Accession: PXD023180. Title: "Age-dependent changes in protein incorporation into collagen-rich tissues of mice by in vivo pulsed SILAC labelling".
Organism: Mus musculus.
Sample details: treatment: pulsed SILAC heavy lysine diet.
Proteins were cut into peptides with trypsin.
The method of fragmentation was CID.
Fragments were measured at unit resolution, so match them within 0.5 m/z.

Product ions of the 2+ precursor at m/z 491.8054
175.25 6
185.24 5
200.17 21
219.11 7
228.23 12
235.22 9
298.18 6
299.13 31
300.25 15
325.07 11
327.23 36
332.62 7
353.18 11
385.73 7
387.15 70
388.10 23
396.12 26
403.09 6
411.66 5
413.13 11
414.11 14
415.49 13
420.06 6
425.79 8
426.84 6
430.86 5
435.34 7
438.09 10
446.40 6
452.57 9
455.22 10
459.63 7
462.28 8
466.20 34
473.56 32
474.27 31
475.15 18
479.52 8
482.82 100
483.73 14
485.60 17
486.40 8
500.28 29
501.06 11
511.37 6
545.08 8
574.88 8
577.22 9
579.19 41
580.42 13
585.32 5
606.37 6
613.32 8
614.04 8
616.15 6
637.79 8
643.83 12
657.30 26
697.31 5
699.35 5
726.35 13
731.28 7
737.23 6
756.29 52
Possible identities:
- QQILLSFK(+6.02) [98%]
Mods: a heavy SILAC label on K8 | Molecular formula: C40[13C]6H77N11O12 | Calculated mass: 981.5954 Da | Bond coverage: 4 of 7 | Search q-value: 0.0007 | Source protein: Annexin A11 (Anxa11, P97384) | Protein positions: 234-241 | Residues the ladder does not order: S6-K8
Ion assignments: b3-NH3 353.18; y3 387.15; y3 M+1 388.10; p-H2O^2+ 482.82; y4 500.28; y5 613.32; y6 726.35